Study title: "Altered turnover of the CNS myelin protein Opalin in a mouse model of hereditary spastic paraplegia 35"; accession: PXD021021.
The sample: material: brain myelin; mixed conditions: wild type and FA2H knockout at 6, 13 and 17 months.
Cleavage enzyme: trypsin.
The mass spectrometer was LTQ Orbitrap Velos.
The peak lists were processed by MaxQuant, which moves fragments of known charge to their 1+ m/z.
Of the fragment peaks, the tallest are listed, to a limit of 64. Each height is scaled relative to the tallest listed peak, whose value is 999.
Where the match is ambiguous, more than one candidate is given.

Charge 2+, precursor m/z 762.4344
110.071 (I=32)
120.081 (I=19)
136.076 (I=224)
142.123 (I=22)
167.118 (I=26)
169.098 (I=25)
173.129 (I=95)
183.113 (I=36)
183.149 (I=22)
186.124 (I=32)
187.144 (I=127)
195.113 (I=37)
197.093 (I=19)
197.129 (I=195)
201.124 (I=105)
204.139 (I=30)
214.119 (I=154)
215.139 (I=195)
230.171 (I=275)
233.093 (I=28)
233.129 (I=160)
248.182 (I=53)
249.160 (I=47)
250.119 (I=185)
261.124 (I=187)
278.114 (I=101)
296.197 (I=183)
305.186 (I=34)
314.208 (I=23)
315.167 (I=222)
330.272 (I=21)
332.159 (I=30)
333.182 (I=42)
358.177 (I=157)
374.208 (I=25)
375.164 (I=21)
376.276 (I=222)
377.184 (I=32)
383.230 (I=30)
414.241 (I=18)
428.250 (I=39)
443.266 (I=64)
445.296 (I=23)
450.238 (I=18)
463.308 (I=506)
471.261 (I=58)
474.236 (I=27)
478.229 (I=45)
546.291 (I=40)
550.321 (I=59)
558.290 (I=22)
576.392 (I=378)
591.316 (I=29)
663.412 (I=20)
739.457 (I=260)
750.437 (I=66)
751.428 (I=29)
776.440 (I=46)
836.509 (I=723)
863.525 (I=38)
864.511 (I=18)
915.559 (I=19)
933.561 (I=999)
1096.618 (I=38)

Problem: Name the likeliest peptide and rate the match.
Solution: ITVNYPPYISK[TMT6plex] [very strong]

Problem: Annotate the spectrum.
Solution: 933.561 y6; 836.509 y5; 463.308 y2; 576.392 y3; 230.171 intact tag; 739.457 y4; 136.076 imm(Y); 315.167 int. TVN; 376.276 y1; 215.139 b2; 197.129 b2-H2O; 261.124 int. YP; 250.119 int. NY-CO; 296.197 b3-H2O; 233.129 int. YP-CO; 358.177 int. YPP; 214.119 int. VN; 187.144 a2; 201.124 int. TV; 278.114 int. NY; 173.129 int. TV-CO; 471.261 int. PPYI; 478.229 int. TVNY; 428.250 b4; 1096.618 y7; 195.113 int. PP; 183.113 int. TV-H2O; 377.184 int. VNY; 186.124 int. VN-CO; 591.316 b5; 474.236 int. VNYP; 167.118 int. PP-CO; 374.208 int. PYI; 445.296 y2-H2O; 314.208 b3; 558.290 int. PPYIS; 375.164 int. NYP; 915.559 y6-H2O

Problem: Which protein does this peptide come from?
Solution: Opioid binding protein/cell adhesion molecule-like (Opcml, G5E8G3), residues 218 to 228.

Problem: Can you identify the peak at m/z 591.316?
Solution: For m/z 591.316, the assignment is b5: the first 5 residues (ITVNY), charge 1+.